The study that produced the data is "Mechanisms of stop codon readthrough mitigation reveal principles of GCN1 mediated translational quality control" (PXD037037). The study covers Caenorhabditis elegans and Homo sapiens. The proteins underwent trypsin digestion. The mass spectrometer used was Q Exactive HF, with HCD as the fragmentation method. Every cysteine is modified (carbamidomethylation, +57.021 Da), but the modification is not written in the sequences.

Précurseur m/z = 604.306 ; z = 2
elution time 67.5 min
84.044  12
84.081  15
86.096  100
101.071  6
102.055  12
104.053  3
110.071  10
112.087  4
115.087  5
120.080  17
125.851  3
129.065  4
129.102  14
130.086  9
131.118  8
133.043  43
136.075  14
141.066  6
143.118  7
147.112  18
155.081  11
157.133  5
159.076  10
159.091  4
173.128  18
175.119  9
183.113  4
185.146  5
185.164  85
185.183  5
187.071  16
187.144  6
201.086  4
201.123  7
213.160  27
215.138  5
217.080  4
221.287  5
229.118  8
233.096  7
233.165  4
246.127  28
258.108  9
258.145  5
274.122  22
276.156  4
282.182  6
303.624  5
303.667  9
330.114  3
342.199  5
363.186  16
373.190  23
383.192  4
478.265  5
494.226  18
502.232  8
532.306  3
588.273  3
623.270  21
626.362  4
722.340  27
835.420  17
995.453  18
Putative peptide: VLCLVEMSEK (very high, 99%)
Elemental formula: C51H90N12O17S2
Calculated monoisotopic mass: 1206.5988 Da
Explained intensity: 70%
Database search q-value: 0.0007
Protein: Armadillo repeat-containing X-linked protein 3 (ARMCX3, Q9UH62)
Protein's organism: Homo sapiens
Precursor neutral mass: 1206.597 Da
Residues the ladder does not order: V1-L2
Assignments: 147.11 (y1); 276.16 (y2); 363.19 (y3); 494.23 (y4); 623.27 (y5); 722.34 (y6); 835.42 (y7); 995.45 (y8); 213.16 (b2); 373.19 (b3); 129.10 (y1-18); 130.09 (y1-17); 258.15 (y2-18); 303.62 (y5-17^2+); 185.16 (a2); 201.12 (int VE-28); 217.08 (int SE); 229.12 (int VE); 246.13 (int LC-28); 274.12 (int LC); 342.20 (int LVE); 502.23 (int CLVE); 84.04 (imm(E-18)); 84.08 (imm(K-17)); 86.10 (imm(L/I)); 102.06 (imm(E)); 104.05 (imm(M)); 133.04 (imm(C(cam)))